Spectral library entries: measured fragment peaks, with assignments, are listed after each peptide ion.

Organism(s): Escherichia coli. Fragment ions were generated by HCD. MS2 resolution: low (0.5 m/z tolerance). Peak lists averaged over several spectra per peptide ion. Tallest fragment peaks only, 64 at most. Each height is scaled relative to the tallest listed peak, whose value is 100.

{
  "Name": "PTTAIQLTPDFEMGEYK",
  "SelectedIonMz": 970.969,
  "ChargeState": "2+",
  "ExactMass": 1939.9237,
  "msms": [[136.1, 13, "immonium Y"], [181.2, 14, "b2-H2O"], [199.1, 15, "b2"], [230.1, 16], [282.1, 22, "b3-H2O"], [300.1, 14, "b3"], [310.1, 11, "y2"], [327.1, 16], [343.1, 19, "a4"], [353.2, 21, "b4-H2O"], [371.2, 76, "b4"], [372.1, 10, "b4 M+1"], [387.2, 9], [414.3, 12], [439.2, 9, "y3"], [456.3, 11, "a5"], [457.1, 9], [484.4, 31, "b5"], [489.3, 13], [496.3, 20, "y4"], [574.1, 11], [576.5, 11], [594.3, 12, "b6-H2O"], [599.2, 11], [612.4, 13, "b6"], [625.4, 9], [627.2, 23, "y5"], [659.9, 9], [697.2, 13], [722.1, 9], [782.3, 9], [806.3, 10], [815.4, 10], [826.5, 12, "b8"], [847.1, 13], [852.4, 9], [879.1, 13], [891.5, 10], [903.5, 21, "y7"], [907.4, 13], [942.1, 11], [987.5, 9], [1041.6, 9], [1042.6, 15], [1057.8, 11], [1103.4, 12], [1115.5, 100, "y9"], [1116.3, 14, "y9 M+1"], [1142.5, 9], [1198.5, 13, "y10-H2O"], [1199.2, 12], [1201.3, 11], [1216.5, 67, "y10"], [1235.7, 10], [1293.4, 9], [1309.4, 10], [1329.6, 61, "y11"], [1330.6, 12, "y11 M+1"], [1424.6, 9], [1439.9, 12], [1440.7, 27], [1457.7, 34, "y12"], [1570.7, 25, "y13"], [1641.8, 13, "y14"]]
}
ID confidence: very strong